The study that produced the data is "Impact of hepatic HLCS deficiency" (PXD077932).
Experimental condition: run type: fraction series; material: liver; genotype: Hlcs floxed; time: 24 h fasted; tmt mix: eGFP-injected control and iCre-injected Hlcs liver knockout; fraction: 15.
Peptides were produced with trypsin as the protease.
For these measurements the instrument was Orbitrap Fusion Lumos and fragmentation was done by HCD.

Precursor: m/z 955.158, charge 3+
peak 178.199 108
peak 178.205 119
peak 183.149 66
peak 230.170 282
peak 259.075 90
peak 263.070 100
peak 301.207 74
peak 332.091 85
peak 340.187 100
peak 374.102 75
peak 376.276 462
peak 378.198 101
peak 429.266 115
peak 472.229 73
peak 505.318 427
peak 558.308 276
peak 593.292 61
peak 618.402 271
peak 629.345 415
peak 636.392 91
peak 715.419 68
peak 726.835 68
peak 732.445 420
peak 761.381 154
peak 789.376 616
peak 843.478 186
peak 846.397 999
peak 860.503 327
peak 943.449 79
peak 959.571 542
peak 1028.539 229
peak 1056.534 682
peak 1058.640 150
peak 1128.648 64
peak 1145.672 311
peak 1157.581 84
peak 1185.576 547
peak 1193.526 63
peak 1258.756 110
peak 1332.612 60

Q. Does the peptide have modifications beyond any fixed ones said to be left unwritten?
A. Yes, it bears a TMT 6/10/11-plex tag on the N-terminus, carbamidomethylation on C5, oxidation on M10 and a TMT 6/10/11-plex tag on K22.

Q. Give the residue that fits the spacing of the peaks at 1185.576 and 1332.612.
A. The match is methionine (M) with oxidation: gap 147.036, residue mass 147.035.

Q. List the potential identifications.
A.
1) [TMT6plex]-AQEAC[Carbamidomethyl]GPLEM[Oxidation]DSALSVVQNLEK[TMT6plex]: 99%

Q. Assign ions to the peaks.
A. y1 = 376.28, y2 = 505.32, y3 = 618.40, y4 = 732.45, y5 = 860.50, y6 = 959.57, y7 = 1058.64, y8 = 1145.67, y9 = 1258.76, b1 = 301.21, b2 = 429.27, b3 = 558.31, b4 = 629.35, b5 = 789.38, b6 = 846.40, b7 = 943.45, b8 = 1056.53, b9 = 1185.58, b10 = 1332.61, y4-NH3 = 715.42, y5-NH3 = 843.48, y8-NH3 = 1128.65, a5 = 761.38, a8 = 1028.54, a9 = 1157.58, internal M[Oxidation]D = 263.07, internal PLE = 340.19, cleaved tag = 230.17

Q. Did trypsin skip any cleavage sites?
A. None were missed.

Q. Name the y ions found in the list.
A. y1, y2, y3, y4, y5, y6, y7, y8 and y9.

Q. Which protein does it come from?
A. Talin-1 (Tln1, P26039), residues 1041 to 1062.